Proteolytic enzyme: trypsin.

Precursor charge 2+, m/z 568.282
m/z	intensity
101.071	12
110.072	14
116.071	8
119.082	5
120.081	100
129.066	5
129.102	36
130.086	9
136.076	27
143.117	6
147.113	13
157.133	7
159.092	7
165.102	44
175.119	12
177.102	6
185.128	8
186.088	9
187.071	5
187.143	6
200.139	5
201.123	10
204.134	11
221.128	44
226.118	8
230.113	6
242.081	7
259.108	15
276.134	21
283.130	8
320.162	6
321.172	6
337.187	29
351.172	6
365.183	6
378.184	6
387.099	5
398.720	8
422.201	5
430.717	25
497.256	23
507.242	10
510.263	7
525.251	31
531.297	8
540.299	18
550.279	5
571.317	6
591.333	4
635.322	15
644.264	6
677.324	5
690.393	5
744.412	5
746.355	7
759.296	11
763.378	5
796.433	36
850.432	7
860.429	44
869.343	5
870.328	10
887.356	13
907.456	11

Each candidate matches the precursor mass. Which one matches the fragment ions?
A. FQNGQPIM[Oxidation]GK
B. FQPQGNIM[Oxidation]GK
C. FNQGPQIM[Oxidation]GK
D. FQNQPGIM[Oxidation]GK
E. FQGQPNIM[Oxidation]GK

Result: B, FQPQGNIM[Oxidation]GK.

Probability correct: 99%
Assignments: [(120.081, "imm F"), (860.429, "y8"), (129.102, "y1-H2O"), (796.433, "y8-CH4SO"), (430.717, "y8(2+)"), (276.134, "b2"), (259.108, "b2-NH3"), (635.322, "y6"), (147.113, "y1"), (101.071, "imm Q"), (204.134, "y2"), (130.086, "y1-NH3"), (398.720, "y8-CH4SO(2+)"), (510.263, "internal-PQGNI"), (746.355, "y7-NH3"), (571.317, "y6-CH4SO"), (351.172, "y3"), (763.378, "y7"), (422.201, "y8-NH3(2+)")]